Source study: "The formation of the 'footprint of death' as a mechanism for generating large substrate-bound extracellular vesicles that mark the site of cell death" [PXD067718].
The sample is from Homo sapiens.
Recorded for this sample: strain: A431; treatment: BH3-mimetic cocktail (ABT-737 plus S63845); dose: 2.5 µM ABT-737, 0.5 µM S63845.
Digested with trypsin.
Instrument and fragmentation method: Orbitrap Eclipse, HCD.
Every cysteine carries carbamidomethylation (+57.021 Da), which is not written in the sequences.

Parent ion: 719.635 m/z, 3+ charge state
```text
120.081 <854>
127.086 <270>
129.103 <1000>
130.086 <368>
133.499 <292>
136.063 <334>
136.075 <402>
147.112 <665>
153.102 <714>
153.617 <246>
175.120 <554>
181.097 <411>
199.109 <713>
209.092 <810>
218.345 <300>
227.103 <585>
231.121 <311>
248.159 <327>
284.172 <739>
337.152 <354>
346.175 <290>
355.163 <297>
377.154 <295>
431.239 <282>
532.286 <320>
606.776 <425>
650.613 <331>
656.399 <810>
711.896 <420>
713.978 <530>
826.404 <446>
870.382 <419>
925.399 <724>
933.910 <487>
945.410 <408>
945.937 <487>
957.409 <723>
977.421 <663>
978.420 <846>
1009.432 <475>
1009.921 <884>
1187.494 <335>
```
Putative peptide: [Acetyl]-PSQMEHAM[Oxidation]ETMM[Oxidation]FTFHK - 30%; else [Acetyl]-PSQMEHAMETM[Oxidation]M[Oxidation]FTFHK - 20%; else [Acetyl]-PSQMEHAM[Oxidation]ETM[Oxidation]MFTFHK - 20%; else [Acetyl]-PSQM[Oxidation]EHAMETMM[Oxidation]FTFHK - 15%; else something else - 15%
The fragments leave the site open.
From protein: Protein S100-A10 (S100A10, P60903); Protein's organism: Homo sapiens; Neutral mass: 2155.883 Da
Peaks accounted for (first sequence): y(1) (147.112) | y(2) (284.172) | y(3) (431.239) | y(4) (532.286) | y(6) (826.404) | y(16)²⁺ (1009.432) | b(2) (227.103) | b(3) (355.163) | y(1)-H2O (129.103) | y(1)-NH3 (130.086) | y(16)-CH4SO²⁺ (977.421) | b(2)-H2O (209.092) | b(3)-H2O (337.152) | a(2) (199.109) | imm F (120.081)